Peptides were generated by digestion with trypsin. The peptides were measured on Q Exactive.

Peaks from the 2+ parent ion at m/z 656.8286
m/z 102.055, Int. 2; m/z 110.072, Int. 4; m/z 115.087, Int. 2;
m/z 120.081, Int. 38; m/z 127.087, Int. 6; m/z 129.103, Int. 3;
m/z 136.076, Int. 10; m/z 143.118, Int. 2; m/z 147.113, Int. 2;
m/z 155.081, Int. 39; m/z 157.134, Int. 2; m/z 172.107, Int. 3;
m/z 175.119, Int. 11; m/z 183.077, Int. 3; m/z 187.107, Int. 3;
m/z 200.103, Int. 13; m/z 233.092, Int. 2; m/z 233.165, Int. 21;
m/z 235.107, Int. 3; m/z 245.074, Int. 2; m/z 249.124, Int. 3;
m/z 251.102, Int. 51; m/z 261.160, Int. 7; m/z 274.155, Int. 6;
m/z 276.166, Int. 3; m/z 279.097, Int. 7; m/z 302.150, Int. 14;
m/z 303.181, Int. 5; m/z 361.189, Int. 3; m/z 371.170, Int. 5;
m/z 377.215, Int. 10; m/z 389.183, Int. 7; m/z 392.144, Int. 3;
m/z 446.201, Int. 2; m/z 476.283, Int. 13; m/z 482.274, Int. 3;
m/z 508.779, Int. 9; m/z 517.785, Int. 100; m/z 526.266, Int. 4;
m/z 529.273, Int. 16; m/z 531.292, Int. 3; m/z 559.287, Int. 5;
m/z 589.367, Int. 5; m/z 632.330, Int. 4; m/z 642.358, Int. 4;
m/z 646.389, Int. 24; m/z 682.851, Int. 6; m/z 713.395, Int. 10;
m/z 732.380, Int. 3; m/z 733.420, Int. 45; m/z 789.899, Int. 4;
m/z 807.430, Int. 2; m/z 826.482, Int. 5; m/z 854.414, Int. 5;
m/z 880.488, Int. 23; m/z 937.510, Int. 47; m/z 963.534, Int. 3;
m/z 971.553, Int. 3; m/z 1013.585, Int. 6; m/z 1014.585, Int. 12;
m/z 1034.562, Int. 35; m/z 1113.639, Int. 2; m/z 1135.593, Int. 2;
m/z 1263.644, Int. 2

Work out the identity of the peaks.
175.119 is y1, 276.166 is y2, 377.215 is y3, 476.283 is y4, 589.367 is y5, 646.389 is y6, 733.420 is y7, 880.488 is y8, 937.510 is y9, 1034.562 is y10, 517.785 is y10^2+, 279.097 is b2, 508.779 is y10-18^2+, 251.102 is a2, 127.087 is internal PG-28, 155.081 is internal PG, 235.107 is internal FS, 302.150 is internal PGF, 389.183 is internal PGFS, 446.201 is internal PGFSG, 559.287 is internal PGFSGL, 120.081 is imm(F), 136.076 is imm(Y)

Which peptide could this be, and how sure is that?
DYPGFSGLVTTR
ID confidence: firm

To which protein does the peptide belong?
NAD(P)/FAD-dependent oxidoreductase (F7D13_11745, A0ABX6EJ79, Methylocystis rosea), residues 431 to 442 (other genes whose proteins hold it: 1).